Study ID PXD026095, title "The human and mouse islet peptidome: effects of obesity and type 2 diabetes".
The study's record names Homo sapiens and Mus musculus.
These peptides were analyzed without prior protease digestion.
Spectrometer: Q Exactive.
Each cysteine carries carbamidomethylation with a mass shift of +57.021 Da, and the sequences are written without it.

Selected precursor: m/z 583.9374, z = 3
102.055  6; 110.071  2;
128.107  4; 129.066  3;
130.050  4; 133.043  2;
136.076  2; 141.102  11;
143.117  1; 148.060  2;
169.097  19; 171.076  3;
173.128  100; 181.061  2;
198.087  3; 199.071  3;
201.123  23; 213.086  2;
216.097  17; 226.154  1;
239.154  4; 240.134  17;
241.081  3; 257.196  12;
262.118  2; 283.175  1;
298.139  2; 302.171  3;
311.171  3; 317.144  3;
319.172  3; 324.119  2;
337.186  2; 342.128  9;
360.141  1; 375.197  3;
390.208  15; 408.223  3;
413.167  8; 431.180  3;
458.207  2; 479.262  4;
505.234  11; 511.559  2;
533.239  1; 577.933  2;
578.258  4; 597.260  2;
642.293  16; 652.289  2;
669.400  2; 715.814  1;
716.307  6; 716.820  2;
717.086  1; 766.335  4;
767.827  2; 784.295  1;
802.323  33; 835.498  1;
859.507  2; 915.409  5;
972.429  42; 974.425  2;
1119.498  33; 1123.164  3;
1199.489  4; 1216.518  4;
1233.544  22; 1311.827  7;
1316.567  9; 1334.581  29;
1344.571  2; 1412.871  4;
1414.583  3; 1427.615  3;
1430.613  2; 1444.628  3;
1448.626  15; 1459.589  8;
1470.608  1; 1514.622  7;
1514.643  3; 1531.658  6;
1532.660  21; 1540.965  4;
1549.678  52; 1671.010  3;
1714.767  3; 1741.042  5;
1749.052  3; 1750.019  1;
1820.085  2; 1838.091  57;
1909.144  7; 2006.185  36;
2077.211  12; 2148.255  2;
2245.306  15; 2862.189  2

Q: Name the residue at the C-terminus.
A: Residue: serine (S).

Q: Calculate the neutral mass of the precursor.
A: M = (m/z − 1.00728) × 3 = 1748.790 Da.

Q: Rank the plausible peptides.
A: SITNTNFGICHDAGRS
Confidence: almost certain, 99%

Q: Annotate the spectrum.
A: 173.128 a2+, 1549.678 y14+, 972.429 y9+, 1119.498 y10+, 802.323 y7+, 1334.581 y12+, 201.123 b2+, 1233.544 y11+, 1532.660 y14-NH3+, 216.097 internal-TN, 642.293 y6+, 390.208 y4+, 1448.626 y13+, 505.234 y5+, 1316.567 y12-H2O+, 1531.658 y14-H2O+, 915.409 y8+, 766.335 y14-H2O++, 578.258 parent-NH3+++, 1216.518 y11-NH3+, 302.171 b3+, 319.172 y3+, 129.066 internal-AG, 198.087 internal-TN-H2O, 317.144 internal-TNT, 577.933 parent-H2O+++, 1430.613 y13-H2O+, 110.071 Imm-H, 133.043 Imm-C(cam), 458.207 y8++, 262.118 internal-NF, 715.814 y13-H2O++

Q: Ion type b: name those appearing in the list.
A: b2 and b3.

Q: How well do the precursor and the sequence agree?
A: Compared with the calculated m/z (583.9373), the error amounts to +0.2 ppm.